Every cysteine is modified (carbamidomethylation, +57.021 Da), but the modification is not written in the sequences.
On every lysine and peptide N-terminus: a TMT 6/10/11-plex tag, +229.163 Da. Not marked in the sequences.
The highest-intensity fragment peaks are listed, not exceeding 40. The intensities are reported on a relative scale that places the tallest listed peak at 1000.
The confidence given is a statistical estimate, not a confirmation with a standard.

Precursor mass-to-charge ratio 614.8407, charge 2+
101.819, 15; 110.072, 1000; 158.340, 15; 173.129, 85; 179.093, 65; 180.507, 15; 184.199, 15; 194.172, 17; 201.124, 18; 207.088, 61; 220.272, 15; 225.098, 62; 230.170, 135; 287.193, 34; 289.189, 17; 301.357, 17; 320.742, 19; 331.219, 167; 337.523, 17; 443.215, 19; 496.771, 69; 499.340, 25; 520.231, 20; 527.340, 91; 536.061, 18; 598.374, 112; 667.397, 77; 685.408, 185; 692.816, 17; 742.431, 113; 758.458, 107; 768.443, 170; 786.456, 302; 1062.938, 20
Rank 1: TPVASTHSIS
Confidence: almost certain
Bond coverage: 5 of 9
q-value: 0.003
Protein: MAP/microtubule affinity-regulating kinase 3 (MARK3, P27448)
Peptide ends: one end was not made by the enzyme
Stretches of unproven order: P2-V3, H7-S10
Annotated peaks:
331.219: b1
527.340: b3
598.374: b4
685.408: b5
786.456: b6
201.124: y2-H2O
667.397: b5-H2O
768.443: b6-H2O
496.771: b8-H2O 2+
499.340: a3
758.458: a6
207.088: internal HS-H2O
225.098: internal HS
110.072: immonium H
230.170: whole tag

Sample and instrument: The biological source of the sample is Homo sapiens. The sample: material: lysate mix of HEK293, K-562, HepG2 cells and placenta; method: kinobeads pull-down, TMT labelled. Proteins were cut into peptides with trypsin.